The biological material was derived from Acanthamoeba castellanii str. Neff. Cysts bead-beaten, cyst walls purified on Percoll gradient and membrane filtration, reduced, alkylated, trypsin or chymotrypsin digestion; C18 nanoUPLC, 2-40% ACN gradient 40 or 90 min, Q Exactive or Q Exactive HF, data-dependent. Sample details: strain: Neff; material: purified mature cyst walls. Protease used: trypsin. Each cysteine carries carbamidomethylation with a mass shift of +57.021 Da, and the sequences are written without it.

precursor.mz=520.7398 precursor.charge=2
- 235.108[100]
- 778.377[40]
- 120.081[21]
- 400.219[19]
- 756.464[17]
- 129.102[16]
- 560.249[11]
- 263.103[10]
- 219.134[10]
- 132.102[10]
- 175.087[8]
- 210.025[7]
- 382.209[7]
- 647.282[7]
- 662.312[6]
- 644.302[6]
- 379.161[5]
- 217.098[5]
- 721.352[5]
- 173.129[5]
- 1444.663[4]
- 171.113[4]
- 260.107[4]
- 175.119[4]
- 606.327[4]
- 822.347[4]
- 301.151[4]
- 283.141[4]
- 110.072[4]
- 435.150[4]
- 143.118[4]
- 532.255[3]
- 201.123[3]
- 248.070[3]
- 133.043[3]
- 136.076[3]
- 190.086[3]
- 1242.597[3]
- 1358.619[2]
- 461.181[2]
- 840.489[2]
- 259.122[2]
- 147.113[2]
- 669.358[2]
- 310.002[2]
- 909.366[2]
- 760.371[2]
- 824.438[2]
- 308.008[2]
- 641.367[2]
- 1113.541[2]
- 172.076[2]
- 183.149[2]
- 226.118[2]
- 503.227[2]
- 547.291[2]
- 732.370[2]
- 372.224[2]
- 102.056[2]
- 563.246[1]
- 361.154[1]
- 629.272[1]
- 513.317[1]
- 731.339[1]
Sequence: DFGDKVCSL
Match confidence: near certain
Monoisotopic mass: 1039.4644 Da
Matched intensity: 63%
Source protein: Cyst specific protein CSP 21, putative (ACA1_075210, L8HFB3)
Taxon: Acanthamoeba castellanii
Specificity: one end was not made by the enzyme
Assigned peaks: 235.108 [a2+], 778.377 [y7+], 120.081 [imm(F)], 400.219 [int. GDKV], 263.103 [b2+], 219.134 [y2+], 132.102 [y1+], 662.312 [b6+], 644.302 [b6-H2O+], 379.161 [y3+], 721.352 [y6+], 260.107 [int. VC], 606.327 [y5+], 822.347 [b7+], 301.151 [int. GDK], 435.150 [b4+], 201.123 [y2-H2O+], 248.070 [int. CS], 133.043 [imm(C(cam))], 760.371 [y7-H2O+], 503.227 [int. DKVC], 563.246 [b5+], 361.154 [y3-H2O+]